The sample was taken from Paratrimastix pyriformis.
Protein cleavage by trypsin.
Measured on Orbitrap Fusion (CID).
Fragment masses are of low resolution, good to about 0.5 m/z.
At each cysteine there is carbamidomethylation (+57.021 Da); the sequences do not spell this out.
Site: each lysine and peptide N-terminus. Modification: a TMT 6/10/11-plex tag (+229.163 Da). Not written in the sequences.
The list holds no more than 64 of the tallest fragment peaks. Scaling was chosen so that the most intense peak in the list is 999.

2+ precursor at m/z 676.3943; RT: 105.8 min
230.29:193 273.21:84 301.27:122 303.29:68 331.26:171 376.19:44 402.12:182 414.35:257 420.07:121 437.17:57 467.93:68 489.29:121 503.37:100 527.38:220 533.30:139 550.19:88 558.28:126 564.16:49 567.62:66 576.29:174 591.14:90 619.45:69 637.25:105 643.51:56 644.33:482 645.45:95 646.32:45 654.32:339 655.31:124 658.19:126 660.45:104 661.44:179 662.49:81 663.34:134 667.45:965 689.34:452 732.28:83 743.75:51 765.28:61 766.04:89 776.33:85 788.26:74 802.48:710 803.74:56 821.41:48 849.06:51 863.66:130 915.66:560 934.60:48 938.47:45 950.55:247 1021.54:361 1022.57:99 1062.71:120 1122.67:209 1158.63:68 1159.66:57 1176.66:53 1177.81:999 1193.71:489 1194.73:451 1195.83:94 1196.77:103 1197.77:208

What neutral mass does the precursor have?
Result 1350.774 Da; calc: (m/z − 1.00728) × 2.

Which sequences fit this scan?
TASSIILFDR, firm

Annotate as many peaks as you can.
273.21 y(2)-17, 303.29 a(1), 331.26 b(1), 402.12 b(2), 437.17 y(3), 489.29 b(3), 533.30 y(4)-17, 550.19 y(4), 558.28 b(4)-18, 576.29 b(4), 661.44 a(5), 663.34 y(5), 667.45 precursor-18^2, 689.34 b(5), 776.33 y(6), 802.48 b(6), 863.66 y(7), 915.66 b(7), 950.55 y(8), 1021.54 y(9), 1022.57 y(9) isotope, 1062.71 b(8), 1177.81 b(9)

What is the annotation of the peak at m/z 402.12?
The signal at m/z 402.12 is annotated b(2): the first 2 residues (TA), charge 1+.